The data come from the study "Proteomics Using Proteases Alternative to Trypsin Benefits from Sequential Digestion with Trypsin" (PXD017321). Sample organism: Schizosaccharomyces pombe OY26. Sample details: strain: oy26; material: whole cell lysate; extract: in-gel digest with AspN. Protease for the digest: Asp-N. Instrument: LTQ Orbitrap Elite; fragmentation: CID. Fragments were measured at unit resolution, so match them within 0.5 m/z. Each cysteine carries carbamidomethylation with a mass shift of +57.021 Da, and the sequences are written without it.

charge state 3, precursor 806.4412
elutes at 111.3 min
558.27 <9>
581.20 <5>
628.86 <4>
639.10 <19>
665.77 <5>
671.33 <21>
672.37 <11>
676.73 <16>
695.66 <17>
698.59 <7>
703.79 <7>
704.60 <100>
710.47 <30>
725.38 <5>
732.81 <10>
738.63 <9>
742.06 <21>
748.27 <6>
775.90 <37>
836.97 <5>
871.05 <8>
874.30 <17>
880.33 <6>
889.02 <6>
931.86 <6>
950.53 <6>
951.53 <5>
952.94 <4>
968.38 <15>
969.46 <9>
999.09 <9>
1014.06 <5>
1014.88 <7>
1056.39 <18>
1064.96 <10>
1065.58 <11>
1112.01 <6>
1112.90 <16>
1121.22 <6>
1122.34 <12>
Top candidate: DFSAHIPSIPKILELDHLTITG
Match confidence: secure, 99%
Alternatives: nothing close
Modified residues: none
Formula: C111H177N27O33
Calculated monoisotopic mass: 2416.3002 Da
Precursor error: +0.6 ppm
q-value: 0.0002
From protein: Probable UTP--glucose-1-phosphate uridylyltransferase (fyu1, P78811)
Fragment assignments: 558.27 -> b5 | 671.33 -> b6 | 672.37 -> b6 isotope | 676.73 -> b18+++ or y12++ | 710.47 -> b13++ or b19+++ | 725.38 -> y13++ | 874.30 -> y16++ | 889.02 -> b16++ | 950.53 -> b9-H2O | 968.38 -> b9 | 969.46 -> b9 isotope | 999.09 -> y18++ | 1014.06 -> b18++ | 1064.96 -> b19++ | 1065.58 -> b10 | 1121.22 -> b20++